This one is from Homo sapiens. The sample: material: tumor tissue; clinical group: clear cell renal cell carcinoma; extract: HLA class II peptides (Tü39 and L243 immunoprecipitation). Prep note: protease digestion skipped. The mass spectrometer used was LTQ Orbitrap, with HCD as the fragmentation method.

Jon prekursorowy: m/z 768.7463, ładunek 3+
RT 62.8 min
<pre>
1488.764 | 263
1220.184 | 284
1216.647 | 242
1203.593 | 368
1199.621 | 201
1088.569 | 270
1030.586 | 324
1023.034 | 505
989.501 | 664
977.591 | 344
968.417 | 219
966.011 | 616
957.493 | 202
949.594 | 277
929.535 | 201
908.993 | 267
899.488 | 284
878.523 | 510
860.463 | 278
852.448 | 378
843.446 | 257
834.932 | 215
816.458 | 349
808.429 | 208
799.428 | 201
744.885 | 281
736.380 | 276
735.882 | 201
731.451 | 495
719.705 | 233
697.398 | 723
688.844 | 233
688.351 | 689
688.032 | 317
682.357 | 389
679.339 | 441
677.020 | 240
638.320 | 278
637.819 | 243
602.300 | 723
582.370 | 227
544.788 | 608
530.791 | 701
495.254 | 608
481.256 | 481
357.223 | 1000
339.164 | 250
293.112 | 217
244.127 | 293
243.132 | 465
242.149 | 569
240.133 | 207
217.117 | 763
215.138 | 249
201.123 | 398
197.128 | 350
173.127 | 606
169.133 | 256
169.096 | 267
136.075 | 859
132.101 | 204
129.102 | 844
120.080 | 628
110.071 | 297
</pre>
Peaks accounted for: 132.101 -> y1 +I; 816.458 -> y7; 929.535 -> y8 +L; 1030.586 -> y9 +T; 1216.647 -> y11 +DA; 201.123 -> b2 +SL; 357.223 -> b3 +R; 582.370 -> b5 +PK; 697.398 -> b6 +D; 860.463 -> b7 +Y; 989.501 -> b8 +E; 495.254 -> b8^2+; 1088.569 -> b9 +V; 544.788 -> b9^2+; 1203.593 -> b10 +D; 602.300 -> b10^2+; 637.819 -> b11^2+ +A; 1488.764 -> b13 +TL; 744.885 -> b13^2+; 852.448 -> b15^2+ +KS; 908.993 -> b16^2+ +L; 966.011 -> b17^2+ +N; 1023.034 -> b18^2+ +N; 242.149 -> y2-18; 243.132 -> y2-17; 799.428 -> y7-17; 1199.621 -> y11-17; 679.339 -> b12-18^2+; 735.882 -> b13-18^2+; 957.493 -> b17-17^2+; 173.127 -> a2; 197.128 -> int TL-18; 215.138 -> int TL; 244.127 -> int KD; 293.112 -> int YE; 136.075 -> Imm-Y; 638.320 -> b11^2+ isotope; 736.380 -> b13-18^2+ isotope
Leading candidate: SLRPKDYEVDATLKSLNNQI (99%)
Formula: C100H166N28O34; Explained intensity: 61%; Bond coverage: 16 of 19; Taxon: Homo sapiens